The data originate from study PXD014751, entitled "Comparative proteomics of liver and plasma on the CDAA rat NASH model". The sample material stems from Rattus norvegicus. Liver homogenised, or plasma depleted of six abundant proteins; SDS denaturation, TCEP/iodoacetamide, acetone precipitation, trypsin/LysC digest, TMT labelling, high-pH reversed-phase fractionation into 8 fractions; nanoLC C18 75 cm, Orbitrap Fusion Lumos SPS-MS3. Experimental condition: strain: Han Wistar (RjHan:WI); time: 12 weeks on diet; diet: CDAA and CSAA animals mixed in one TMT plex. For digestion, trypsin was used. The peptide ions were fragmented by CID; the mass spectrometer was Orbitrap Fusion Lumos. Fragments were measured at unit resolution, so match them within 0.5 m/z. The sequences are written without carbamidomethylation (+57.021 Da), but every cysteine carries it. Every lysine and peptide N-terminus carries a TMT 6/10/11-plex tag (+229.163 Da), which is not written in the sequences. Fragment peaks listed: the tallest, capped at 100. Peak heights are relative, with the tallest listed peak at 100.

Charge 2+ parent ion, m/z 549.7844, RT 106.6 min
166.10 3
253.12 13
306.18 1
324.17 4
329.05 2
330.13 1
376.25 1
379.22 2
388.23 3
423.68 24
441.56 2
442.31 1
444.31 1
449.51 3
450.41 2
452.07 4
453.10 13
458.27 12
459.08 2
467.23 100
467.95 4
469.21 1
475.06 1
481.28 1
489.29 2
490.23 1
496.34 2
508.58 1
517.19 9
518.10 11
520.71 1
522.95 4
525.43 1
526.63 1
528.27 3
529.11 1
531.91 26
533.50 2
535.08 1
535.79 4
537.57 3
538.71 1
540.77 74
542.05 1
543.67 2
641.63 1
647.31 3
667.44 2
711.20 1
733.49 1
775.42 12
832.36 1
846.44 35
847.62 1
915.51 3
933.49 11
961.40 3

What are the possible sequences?
- GTTGTQASF (0.99)

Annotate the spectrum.
166.10: y(1); 253.12: y(2); 324.17: y(3); 388.23: b(2); 452.07: y(4); 528.27: b(4)-H2O; 529.11: b(4)-H2O+i; 540.77: p-H2O^2; 647.31: b(5); 775.42: b(6); 846.44: b(7); 847.62: b(7)+i; 915.51: b(8)-H2O; 933.49: b(8)

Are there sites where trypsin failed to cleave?
None present.

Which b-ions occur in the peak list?
b2, b5, b6, b7 and b8.

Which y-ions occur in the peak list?
y1, y2, y3 and y4.

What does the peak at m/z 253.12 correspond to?
The ion at m/z 253.12 is y(2), corresponding to the last 2 residues (SF), charge 1+.